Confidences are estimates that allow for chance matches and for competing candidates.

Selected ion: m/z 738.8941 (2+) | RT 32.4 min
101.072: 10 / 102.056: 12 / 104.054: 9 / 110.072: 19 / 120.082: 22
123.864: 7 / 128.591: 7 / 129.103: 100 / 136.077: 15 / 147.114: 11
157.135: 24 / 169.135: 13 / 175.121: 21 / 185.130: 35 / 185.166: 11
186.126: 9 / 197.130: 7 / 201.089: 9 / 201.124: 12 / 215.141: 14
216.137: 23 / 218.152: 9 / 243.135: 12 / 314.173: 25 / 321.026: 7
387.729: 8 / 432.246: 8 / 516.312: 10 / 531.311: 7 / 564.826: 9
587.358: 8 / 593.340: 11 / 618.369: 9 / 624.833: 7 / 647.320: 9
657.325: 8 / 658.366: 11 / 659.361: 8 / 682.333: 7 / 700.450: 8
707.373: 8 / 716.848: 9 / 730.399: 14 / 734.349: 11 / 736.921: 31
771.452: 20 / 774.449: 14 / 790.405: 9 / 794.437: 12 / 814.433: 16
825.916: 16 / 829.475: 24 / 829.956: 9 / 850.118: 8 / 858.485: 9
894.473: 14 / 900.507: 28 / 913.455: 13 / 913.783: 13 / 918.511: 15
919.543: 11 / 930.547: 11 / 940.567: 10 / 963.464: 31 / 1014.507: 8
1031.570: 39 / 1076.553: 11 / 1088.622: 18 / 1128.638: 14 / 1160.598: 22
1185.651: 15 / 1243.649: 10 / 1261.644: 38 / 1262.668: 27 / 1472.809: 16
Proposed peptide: SKTEMAELADLIR
How sure: 99%
Mods: none
Chemical formula: C62H109N17O22S
Theoretical neutral mass: 1475.7654 Da
Mass error: +5.6 ppm
Explained intensity: 21%
Backbone bonds with an ion: 8 of 12
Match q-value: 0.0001
From protein: Putative pre-16S rRNA nuclease (DEACI_1496, A0A8S0WNZ8)
Location: 37-49
Peak labels: 102.056 = imm. E | 104.054 = imm. M | 175.121 = y1 | 216.137 = b2 | 516.312 = y4 | 587.358 = y5 | 829.475 = y7 | 900.507 = y8 | 1031.570 = y9 | 1160.598 = y10 | 1243.649 = y11-H2O | 1261.644 = y11
Likely co-fragmented peptide: IAELEANPENVNKLFVDVAK, 3+, precursor 738.40. Ions: 147.114 = y1 | 185.130 = b2 | 218.152 = y2 | 314.173 = b3 | 432.246 = y4 | 531.311 = y5 | 1472.809 = y13

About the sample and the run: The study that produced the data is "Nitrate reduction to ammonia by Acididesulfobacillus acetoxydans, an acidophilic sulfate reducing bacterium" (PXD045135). The sample material stems from Acididesulfobacillus acetoxydans. Experimental condition: strain: DSM 29876; material: cells; medium: anoxic basal medium with glycerol and yeast extract; time: mid-exponential phase; treatment: sulfate as electron acceptor (20 mM sulfate). Digestion enzyme: trypsin. The measurements used Orbitrap Exploris 480 as the mass spectrometer and HCD for fragmentation.